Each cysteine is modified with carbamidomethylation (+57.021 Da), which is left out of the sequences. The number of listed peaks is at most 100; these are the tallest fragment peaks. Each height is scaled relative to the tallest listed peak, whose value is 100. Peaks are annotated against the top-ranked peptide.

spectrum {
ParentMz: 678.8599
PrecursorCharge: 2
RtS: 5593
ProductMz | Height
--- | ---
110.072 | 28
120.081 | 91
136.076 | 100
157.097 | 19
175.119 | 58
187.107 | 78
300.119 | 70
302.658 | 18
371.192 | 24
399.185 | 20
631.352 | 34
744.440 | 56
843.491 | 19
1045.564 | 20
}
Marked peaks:
175.119	y1
187.107	a2
300.119	internal PSD
371.192	a4
399.185	b4
631.352	y6
744.440	y7
843.491	y8
1045.564	y10
Proposed sequence: DVPSDVLAQLGSR [99%]
Modifications: none | Error: +0.6 ppm | Cleavages seen: 6 of 12 | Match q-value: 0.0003 | Stretches of unproven order: D1-P3, A8-S12

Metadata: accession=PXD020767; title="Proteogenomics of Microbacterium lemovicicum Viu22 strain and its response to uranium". The material is from Microbacterium sp. LEw-1055. Experimental condition: strain: Viu22. The peptides come from proteins digested with trypsin. The spectra were recorded on Q Exactive HF.